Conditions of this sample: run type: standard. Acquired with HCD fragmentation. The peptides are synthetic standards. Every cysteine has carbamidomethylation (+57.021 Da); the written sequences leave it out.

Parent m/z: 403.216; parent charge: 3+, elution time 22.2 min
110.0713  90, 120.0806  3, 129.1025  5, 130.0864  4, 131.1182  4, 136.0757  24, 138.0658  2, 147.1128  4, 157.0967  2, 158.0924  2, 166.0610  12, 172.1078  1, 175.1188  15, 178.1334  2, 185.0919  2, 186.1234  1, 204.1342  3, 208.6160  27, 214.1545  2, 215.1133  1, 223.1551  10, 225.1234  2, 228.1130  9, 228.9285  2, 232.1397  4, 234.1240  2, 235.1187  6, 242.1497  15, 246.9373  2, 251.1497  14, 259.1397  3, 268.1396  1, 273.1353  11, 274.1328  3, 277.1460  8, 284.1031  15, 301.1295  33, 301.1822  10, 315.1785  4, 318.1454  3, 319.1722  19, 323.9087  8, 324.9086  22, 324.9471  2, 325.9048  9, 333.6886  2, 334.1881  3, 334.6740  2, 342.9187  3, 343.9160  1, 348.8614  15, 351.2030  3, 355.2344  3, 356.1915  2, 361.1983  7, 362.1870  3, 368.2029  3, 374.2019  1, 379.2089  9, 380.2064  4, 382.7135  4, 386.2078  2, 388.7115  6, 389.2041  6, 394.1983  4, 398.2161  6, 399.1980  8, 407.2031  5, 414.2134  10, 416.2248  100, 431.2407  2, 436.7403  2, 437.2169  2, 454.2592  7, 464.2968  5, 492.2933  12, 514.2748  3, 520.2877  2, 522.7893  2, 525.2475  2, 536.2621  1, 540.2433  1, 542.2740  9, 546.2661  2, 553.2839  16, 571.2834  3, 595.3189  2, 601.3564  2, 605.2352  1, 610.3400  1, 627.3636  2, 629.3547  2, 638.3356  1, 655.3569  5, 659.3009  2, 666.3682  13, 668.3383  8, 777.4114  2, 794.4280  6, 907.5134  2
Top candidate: YHLQLHPSGR
How sure: 0.99
PTMs: none; Chemical formula: C54H82N18O14; Calculated mass: 1206.6258 Da; Explained intensity: 71%; Cleavages seen: 9 of 9; Precursor neutral mass: 1206.626 Da; Order not shown by the fragments: none
Explained peaks: [(110.0713, "H immonium"), (136.0757, "Y immonium"), (157.0967, "int(PS-CO)"), (158.0924, "y1-NH3"), (175.1188, "y1"), (185.0919, "int(PS)"), (208.6160, "y4++"), (214.1545, "int(LQ-CO)"), (215.1133, "y2-NH3"), (223.1551, "int(HL-CO)"), (232.1397, "y2"), (235.1187, "int(HP)"), (242.1497, "int(LQ)"), (251.1497, "int(HL)"), (268.1396, "y5-H2O++"), (273.1353, "a2"), (277.1460, "y5++"), (301.1295, "b2"), (319.1722, "y3"), (333.6886, "y6++"), (348.8614, "y9+++"), (355.2344, "int(LQL)"), (379.2089, "int(HLQ)"), (388.7115, "y7-H2O++"), (389.2041, "y7-NH3++"), (398.2161, "y4-H2O"), (399.1980, "y4-NH3"), (414.2134, "b3"), (416.2248, "y4"), (454.2592, "y8++"), (492.2933, "int(HLQL)"), (514.2748, "y9-NH3++"), (522.7893, "y9++"), (525.2475, "b4-NH3"), (536.2621, "y5-NH3"), (542.2740, "b4"), (553.2839, "y5"), (627.3636, "a5"), (638.3356, "b5-NH3"), (655.3569, "b5"), (666.3682, "y6"), (794.4280, "y7"), (907.5134, "y8")]